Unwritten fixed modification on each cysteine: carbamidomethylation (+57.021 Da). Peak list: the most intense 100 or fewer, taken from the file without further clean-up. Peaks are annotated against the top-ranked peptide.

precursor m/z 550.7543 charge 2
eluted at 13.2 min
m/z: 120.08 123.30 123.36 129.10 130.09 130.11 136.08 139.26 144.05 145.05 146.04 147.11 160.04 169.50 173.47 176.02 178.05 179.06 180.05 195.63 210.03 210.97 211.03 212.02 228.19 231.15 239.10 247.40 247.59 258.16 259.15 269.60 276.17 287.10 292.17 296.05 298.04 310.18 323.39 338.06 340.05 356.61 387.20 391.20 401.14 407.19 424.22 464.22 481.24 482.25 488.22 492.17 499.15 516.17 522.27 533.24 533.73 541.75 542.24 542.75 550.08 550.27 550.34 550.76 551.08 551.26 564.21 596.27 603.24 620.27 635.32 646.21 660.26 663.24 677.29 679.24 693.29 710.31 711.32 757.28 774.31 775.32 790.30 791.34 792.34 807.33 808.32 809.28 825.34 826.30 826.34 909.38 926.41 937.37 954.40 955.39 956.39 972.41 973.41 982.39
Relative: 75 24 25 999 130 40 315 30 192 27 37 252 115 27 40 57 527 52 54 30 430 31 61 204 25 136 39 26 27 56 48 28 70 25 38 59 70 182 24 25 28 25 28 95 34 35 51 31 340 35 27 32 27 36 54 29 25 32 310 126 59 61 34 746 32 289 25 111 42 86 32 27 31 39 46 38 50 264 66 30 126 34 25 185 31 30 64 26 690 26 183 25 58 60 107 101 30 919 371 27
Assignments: 147.11 = y1 +K, 310.18 = y2 +Y, 424.22 = y3 +N, 481.24 = y4 +G, 596.27 = y5 +D, 710.31 = y6 +N, 825.34 = y7 +D, 972.41 = y8 +F, 276.17 = b2 +KF, 391.20 = b3 +D, 620.27 = b5 +ND, 677.29 = b6 +G, 791.34 = b7 +N, 954.40 = b8 +Y, 129.10 = y1-H2O, 130.09 = y1-NH3, 292.17 = y2-H2O, 407.19 = y3-NH3, 464.22 = y4-NH3, 693.29 = y6-NH3, 807.33 = y7-H2O, 808.32 = y7-NH3, 955.39 = y8-NH3, 258.16 = b2-H2O, 259.15 = b2-NH3, 488.22 = b4-NH3, 603.24 = b5-NH3, 660.26 = b6-NH3, 774.31 = b7-NH3, 937.37 = b8-NH3, 926.41 = a8, 541.75 = p-H2O^2, 542.24 = p-NH3^2, 550.76 = p^2, 287.10 = internal-NDG, 401.14 = internal-NDGN, 492.17 = internal-FDND, 120.08 = imm. F, 136.08 = imm. Y, 130.11 = y1-H2O+i, 482.25 = y4+i, 542.75 = p-NH3^2+i, 551.26 = p^2+i, 711.32 = y6+i, 775.32 = b7-NH3+i, 792.34 = b7+i, 826.34 = y7+i, 956.39 = y8-NH3+i, 973.41 = y8+i
Best candidate: KFDNDGNYK
Confidence in the match: high
Elemental formula: C48H69N13O17; Explained intensity: 72%; Backbone bonds with an ion: 8 of 8; Precursor neutral mass: 1099.494 Da; Order not fixed by the main ion series: none

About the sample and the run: The sample analysed here came from Candidatus Kuenenia stuttgartensis. Cell extract of the anammox bacterium Kuenenia stuttgartiensis strain CSTR1 was separated by size exclusion chromatography into 0.5 mL fractions. Each fraction and the crude extract were analysed by shotgun proteomics to map protein elution profiles. Sample conditions: run type: fraction series; strain: CSTR1; material: cell extract; extract: size exclusion fraction F17 (0.5 mL); fraction: F17. Protease for the digest: trypsin. The instrument was Orbitrap Fusion, and the fragmentation method was HCD.